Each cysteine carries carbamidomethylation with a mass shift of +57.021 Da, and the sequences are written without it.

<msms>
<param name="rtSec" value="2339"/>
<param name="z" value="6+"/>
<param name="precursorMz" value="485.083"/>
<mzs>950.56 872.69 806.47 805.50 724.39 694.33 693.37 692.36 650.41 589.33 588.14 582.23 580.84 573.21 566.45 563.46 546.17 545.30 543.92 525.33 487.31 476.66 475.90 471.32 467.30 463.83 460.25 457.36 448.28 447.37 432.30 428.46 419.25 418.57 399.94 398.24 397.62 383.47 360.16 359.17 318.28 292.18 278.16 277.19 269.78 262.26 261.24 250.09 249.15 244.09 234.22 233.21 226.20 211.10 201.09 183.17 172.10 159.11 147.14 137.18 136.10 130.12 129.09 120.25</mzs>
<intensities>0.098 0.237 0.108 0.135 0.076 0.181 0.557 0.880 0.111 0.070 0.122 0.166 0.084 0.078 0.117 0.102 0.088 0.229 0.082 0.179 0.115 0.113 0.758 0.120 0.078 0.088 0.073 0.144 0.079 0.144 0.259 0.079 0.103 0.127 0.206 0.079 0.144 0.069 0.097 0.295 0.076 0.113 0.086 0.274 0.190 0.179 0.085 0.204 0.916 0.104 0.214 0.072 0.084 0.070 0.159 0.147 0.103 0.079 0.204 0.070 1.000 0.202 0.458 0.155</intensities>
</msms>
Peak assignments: 147.14 = y1 +K | 262.26 = y2 +D | 359.17 = y3 +P | 487.31 = y4 +K | 650.41 = y5 +Y | 447.37 = y8^2 +GGE | 950.56 = y9 +G | 475.90 = y9^2 | 525.33 = y10^2 +V | 566.45 = b5 | 471.32 = b10^2 | 543.92 = b16^3 | 872.69 = b17^2 +D | 129.09 = a1 or y1-H2O | 244.09 = y2-H2O or y4^2 | 120.25 = imm F | 136.10 = imm Y | 360.16 = y3 13C
Best hit: RKPIAGGGGFSDKDLEDIVGGGEYKPDK
Match confidence: high, 99%
Chemical formula: C127H201N35O43
Share of listed intensity explained: 37%
Bond coverage: 12 of 27
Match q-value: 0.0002
From protein: CD99 antigen-like protein 2 (CD99L2, Q8TCZ2)
Location: 136-163
Organism: Homo sapiens
Observed mass: 2904.454 Da

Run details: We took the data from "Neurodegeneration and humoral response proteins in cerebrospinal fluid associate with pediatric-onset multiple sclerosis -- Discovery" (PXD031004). The sample comes from Homo sapiens. The sample: material: cerebrospinal fluid; time: first demyelinating attack. Protein digestion was performed with trypsin. MS instrument: Orbitrap Fusion. Fragment tolerance: 0.5 m/z.